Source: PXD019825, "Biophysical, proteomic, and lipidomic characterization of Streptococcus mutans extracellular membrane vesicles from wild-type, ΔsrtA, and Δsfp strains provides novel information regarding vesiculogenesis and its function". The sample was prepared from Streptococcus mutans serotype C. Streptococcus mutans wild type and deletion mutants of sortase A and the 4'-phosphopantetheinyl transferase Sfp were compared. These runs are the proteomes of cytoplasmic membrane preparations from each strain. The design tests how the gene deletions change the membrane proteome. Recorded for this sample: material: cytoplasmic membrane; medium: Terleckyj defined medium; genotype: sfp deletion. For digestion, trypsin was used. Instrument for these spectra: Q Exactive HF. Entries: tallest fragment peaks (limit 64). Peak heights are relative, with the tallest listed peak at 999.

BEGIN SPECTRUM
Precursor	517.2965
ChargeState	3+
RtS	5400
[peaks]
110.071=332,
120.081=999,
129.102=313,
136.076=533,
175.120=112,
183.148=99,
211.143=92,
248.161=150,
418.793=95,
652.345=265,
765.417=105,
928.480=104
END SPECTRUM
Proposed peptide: IGQPIIYINSLYR
Match probability: 0.90
Molecular formula: C73H116N18O19; Share of listed intensity explained: 35%; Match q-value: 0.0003
Ion assignments:
* 136.076 = imm Y
* 652.345 = y5
* 175.120 = y1
* 765.417 = y6
* 928.480 = y7